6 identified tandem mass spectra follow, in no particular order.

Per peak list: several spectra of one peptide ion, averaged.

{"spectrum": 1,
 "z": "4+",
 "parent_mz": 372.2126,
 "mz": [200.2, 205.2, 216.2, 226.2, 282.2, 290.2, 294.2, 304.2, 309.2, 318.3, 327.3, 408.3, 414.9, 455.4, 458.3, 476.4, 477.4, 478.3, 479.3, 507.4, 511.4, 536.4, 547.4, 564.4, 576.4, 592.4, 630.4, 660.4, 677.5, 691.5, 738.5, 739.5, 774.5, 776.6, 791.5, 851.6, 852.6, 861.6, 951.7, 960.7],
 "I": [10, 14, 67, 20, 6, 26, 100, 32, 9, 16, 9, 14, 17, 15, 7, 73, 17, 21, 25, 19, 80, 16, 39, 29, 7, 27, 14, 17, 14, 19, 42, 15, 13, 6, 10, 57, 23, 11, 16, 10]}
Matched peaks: 511.4: y5, 738.5: y7 +NL, 851.6: y8 +L, 536.4: b6, 318.3: b7++ +V, 226.2: b3-NH3, 309.2: b7-H2O++, 479.3: b10-H2O++, 576.4: b12-H2O++, 739.5: y7 isotope, 852.6: y8 isotope
Likeliest peptide: AGNVGHVLNLGHGIK
Match probability: 0.90
Alternatives: nothing close
Formula: C65H108N22O18
Matched intensity: 32%
Source protein: Uroporphyrinogen decarboxylase, chloroplastic (LES22, O81220)
Position in protein: 359-373
Protein's organism: Zea mays

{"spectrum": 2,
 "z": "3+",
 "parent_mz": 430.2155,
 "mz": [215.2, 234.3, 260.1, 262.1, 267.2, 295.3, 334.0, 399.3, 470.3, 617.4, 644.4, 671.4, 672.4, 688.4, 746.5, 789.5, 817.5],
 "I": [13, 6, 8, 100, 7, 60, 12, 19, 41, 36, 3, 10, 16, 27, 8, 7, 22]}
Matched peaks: 262.1: y2 +DK, 672.4: y6, 470.3: b4, 617.4: b5 +F, 688.4: b6 +A, 817.5: b7 +E, 671.4: b6-NH3, 295.3: a3
Likeliest peptide: ANHFFAELPDK
Match probability: 0.99
Alternatives: nothing close
Formula: C60H85N15O17
Matched intensity: 79%

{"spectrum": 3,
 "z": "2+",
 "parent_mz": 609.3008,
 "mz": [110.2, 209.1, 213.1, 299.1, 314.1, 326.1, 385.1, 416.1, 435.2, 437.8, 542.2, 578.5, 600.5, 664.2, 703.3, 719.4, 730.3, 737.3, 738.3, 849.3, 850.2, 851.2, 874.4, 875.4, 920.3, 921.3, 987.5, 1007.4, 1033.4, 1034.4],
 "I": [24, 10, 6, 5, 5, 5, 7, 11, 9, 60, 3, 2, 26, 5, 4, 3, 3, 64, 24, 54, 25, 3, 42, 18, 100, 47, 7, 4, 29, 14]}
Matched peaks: 416.1: y4, 849.3: y8, 920.3: y9 +A, 1033.4: y10 +I, 703.3: y7-NH3, 600.5: precursor-H2O++, 850.2: y8 isotope, 921.3: y9 isotope, 1034.4: y10 isotope
Likeliest peptide: AIIAEGSC(+57.02)GSPR
Match probability: 0.90
Alternatives: nothing close
Formula: C49H84N16O18S
Matched intensity: 50%

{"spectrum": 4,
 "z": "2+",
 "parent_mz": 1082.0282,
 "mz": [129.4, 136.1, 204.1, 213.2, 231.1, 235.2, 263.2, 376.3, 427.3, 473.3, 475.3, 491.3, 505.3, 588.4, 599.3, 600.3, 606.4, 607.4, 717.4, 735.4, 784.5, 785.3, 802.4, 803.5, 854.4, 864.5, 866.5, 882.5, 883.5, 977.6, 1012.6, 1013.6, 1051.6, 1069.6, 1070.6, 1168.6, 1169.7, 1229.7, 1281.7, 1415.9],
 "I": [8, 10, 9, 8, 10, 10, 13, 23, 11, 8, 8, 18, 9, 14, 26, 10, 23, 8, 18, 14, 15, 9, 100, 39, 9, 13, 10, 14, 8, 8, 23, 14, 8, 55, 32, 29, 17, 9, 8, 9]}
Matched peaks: 204.1: y2 +GK, 491.3: y5 +DGN(+0.98), 802.4: y8 +PVD, 1012.6: y10 +PI, 1069.6: y11 +G, 1168.6: y12 +V, 1281.7: y13 +I, 263.2: b2 +DF, 505.3: b4 +LE, 735.4: b6 +TE, 882.5: b7 +F, 129.4: y1-H2O, 473.3: y5-H2O, 784.5: y8-H2O, 1051.6: y11-H2O, 717.4: b6-H2O, 864.5: b7-H2O, 977.6: b8-H2O, 235.2: a2, 854.4: a7, 376.3: y4 or b3, 588.4: b5-H2O or y6-H2O, 606.4: y6 or b5, 785.3: y8-H2O isotope, 803.5: y8 isotope, 883.5: b7 isotope, 1013.6: y10 isotope, 1070.6: y11 isotope, 1169.7: y12 isotope
Likeliest peptide: DFLETEFIVGPIPVDDGN(+0.98)GK
Match probability: 0.99
Alternatives: nothing close
Formula: C98H147N21O34
Matched intensity: 83%

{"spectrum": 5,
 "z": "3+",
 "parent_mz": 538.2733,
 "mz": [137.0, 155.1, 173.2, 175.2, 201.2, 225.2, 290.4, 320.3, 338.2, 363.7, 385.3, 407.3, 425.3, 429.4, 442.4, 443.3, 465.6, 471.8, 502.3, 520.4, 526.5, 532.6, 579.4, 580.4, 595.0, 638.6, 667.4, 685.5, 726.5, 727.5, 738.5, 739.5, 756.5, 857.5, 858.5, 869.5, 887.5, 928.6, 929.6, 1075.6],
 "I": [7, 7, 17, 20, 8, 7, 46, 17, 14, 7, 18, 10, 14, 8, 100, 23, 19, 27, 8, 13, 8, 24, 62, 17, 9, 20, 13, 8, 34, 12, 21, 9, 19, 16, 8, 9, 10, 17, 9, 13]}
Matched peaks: 175.2: y1 +R, 385.3: y3 +PI, 442.4: y4 +G, 579.4: y5 +H, 290.4: y5++, 726.5: y6 +F, 363.7: y6++, 857.5: y7 +M, 429.4: y7++, 928.6: y8 +A, 1075.6: y9 +F, 595.0: y10++ +L, 638.6: y11++ +S, 471.8: y12+++ +H, 201.2: b2 +EA, 338.2: b3 +H, 425.3: b4 +S, 685.5: b6 +LF, 756.5: b7 +A, 887.5: b8 +M, 320.3: b3-H2O, 407.3: b4-H2O, 520.4: b5-H2O, 667.4: b6-H2O, 738.5: b7-H2O, 869.5: b8-H2O, 173.2: a2, 532.6: precursor-H2O+++, 443.3: y4 isotope, 580.4: y5 isotope, 727.5: y6 isotope, 739.5: b7-H2O isotope, 858.5: y7 isotope, 929.6: y8 isotope
Likeliest peptide: EAHSLFAMFHGPIR
Match probability: 0.99
Alternatives: nothing close
Formula: C74H109N21O18S
Matched intensity: 92%

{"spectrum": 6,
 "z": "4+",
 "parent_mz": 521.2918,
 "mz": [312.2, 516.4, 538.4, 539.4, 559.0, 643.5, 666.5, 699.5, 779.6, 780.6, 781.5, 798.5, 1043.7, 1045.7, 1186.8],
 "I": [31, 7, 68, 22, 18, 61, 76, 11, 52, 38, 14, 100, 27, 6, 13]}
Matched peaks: 312.2: y2 +HR, 538.4: y4 +LL, 666.5: y5 +K, 779.6: y6 +L, 1043.7: y8 +YT, 798.5: b7, 539.4: y4 isotope
Likeliest peptide: DRATPEQVAAYTLKLLHR
Match probability: 0.90
Alternatives: nothing close
Formula: C92H152N28O27
Matched intensity: 69%

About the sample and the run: The specimen is from Zea mays. Fragmentation technique: HCD. Fragment masses are of low resolution, good to about 0.5 m/z.